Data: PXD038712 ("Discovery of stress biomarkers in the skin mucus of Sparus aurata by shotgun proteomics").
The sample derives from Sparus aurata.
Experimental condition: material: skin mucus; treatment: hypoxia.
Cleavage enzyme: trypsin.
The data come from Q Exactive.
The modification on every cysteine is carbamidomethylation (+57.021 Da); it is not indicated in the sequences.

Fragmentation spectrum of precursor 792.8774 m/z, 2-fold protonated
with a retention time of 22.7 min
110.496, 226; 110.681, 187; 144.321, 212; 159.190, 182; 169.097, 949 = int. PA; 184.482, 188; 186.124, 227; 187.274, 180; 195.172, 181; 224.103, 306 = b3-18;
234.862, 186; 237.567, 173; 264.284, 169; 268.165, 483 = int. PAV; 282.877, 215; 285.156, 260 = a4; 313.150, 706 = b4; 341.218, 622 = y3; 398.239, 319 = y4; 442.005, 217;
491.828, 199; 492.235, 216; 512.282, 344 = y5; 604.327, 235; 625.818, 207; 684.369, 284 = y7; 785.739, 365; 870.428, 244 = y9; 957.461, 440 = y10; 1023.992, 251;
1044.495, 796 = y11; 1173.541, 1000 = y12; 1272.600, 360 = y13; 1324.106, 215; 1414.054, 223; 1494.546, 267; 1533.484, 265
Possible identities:
* GSPAVESSDATANGPPK: 99%
Molecular formula: C65H105N19O27
Theoretical neutral mass: 1583.7427 Da
Precursor mass error: -1.6 ppm
Matched intensity: 59%
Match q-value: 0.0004
Species: Sparus aurata
Termini: one end was not made by the enzyme
Order taken from the database: G1-A4, D9-A10, T11-A12, P15-K17